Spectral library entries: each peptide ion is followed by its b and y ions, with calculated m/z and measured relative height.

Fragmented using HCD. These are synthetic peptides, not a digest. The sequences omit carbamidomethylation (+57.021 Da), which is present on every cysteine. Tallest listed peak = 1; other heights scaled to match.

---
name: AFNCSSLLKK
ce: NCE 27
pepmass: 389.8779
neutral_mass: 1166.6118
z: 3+
mzs: [147.113, 219.113, 275.208, 333.156, 338.224, 388.292, 418.239, 475.260, 501.376, 548.795, 588.408, 675.440, 835.471, 949.514]
intensities: [1.000, 0.065, 0.176, 0.031, 0.036, 0.049, 0.198, 0.290, 0.033, 0.106, 0.055, 0.123, 0.060, 0.019]
assignment: ["y1", "b2", "y2", "b3", "y6(2+)", "y3", "y7(2+)", "y8(2+)", "y4", "y9(2+)", "y5", "y6", "y7", "y8"]

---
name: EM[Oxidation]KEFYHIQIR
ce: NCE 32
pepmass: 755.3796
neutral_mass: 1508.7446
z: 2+
mzs: [175.119, 277.085, 288.203, 333.706, 415.238, 416.262, 488.772, 529.346, 534.223, 553.293, 617.341, 666.405, 681.291, 690.858, 829.468, 976.536, 981.413, 1094.498, 1105.579, 1222.556, 1233.674, 1335.640]
intensities: [0.239, 0.123, 0.129, 0.026, 0.025, 0.427, 0.060, 0.423, 0.120, 0.093, 0.449, 0.815, 0.039, 0.132, 0.769, 1.000, 0.039, 0.020, 0.759, 0.020, 0.311, 0.014]
assignment: ["y1", "b2", "y2", "y5(2+)", "y6(2+)", "y3", "y7(2+)", "y4", "b4", "y8(2+)", "y9(2+)", "y5", "b5", "y10(2+)", "y6", "y7", "b7", "b8", "y8", "b9", "y9", "b10"]

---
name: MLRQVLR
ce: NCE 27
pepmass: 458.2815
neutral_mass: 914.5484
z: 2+
mzs: [175.119, 245.132, 288.203, 314.684, 336.219, 387.271, 392.761, 401.233, 515.330, 529.292, 628.360, 741.444]
intensities: [1.000, 0.109, 0.088, 0.060, 0.051, 0.052, 0.071, 0.125, 0.269, 0.035, 0.276, 0.818]
assignment: ["y1", "b2", "y2", "b5(2+)", "y5(2+)", "y3", "y6(2+)", "b3", "y4", "b4", "b5", "b6"]